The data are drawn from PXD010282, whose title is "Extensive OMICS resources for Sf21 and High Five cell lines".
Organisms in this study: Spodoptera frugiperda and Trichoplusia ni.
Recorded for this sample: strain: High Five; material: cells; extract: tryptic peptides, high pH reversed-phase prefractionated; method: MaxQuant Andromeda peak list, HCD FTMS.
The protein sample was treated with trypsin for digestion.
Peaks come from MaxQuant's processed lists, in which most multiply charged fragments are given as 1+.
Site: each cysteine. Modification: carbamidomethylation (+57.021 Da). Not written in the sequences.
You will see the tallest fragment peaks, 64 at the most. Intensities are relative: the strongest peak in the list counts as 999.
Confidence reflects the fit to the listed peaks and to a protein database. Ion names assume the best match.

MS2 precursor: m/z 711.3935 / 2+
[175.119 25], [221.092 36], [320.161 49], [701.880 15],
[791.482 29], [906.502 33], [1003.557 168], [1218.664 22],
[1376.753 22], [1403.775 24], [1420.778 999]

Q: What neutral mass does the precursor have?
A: 1420.772 Da. Working: subtract the proton mass 1.00728 from the m/z, then multiply by 2.

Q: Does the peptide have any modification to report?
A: Yes. Present: deamidation on N6.

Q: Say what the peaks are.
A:
m/z 175.119: y1
m/z 791.482: y7
m/z 906.502: y8
m/z 1003.557: y9
m/z 221.092: b2
m/z 320.161: b3

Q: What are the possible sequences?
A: GYVVPN[Deamidated]GILYGIR (0.98)

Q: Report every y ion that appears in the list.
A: y1, y7, y8 and y9.

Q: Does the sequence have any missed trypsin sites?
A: No missed sites.